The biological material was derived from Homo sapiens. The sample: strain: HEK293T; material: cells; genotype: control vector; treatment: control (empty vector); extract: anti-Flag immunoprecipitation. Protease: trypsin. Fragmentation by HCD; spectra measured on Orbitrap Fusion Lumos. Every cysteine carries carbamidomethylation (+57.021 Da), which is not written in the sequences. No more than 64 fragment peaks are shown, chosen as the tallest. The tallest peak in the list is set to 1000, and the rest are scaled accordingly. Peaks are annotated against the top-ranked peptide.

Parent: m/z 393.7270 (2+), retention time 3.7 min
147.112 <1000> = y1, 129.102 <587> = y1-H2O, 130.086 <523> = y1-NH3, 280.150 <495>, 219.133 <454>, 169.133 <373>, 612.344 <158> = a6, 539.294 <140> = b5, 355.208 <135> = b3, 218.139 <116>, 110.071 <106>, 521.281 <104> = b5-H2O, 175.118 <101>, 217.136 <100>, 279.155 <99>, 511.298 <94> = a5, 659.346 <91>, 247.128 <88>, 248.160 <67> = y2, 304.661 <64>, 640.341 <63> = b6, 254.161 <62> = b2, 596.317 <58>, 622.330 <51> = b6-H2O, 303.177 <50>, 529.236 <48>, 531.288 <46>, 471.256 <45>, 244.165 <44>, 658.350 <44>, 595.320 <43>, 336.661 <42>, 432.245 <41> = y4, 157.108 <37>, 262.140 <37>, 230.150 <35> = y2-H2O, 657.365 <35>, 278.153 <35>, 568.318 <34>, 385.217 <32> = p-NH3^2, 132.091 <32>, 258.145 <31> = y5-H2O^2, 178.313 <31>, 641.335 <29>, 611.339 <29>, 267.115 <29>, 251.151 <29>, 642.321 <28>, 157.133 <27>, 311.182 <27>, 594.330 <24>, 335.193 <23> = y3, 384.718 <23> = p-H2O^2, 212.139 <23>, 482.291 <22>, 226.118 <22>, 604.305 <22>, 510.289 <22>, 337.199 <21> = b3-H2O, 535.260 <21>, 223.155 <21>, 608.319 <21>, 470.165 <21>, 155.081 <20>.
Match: RPTPSTK (98%)
PTMs: none | Elemental formula: C33H59N11O11 | Precursor mass error: -0.1 ppm | Explained intensity: 50% | Backbone bonds with an ion: 5 of 6 | Protein: Centrosomal protein of 131 kDa (CEP131, Q9UPN4) | Taxon: Homo sapiens | Precursor neutral mass: 785.439 Da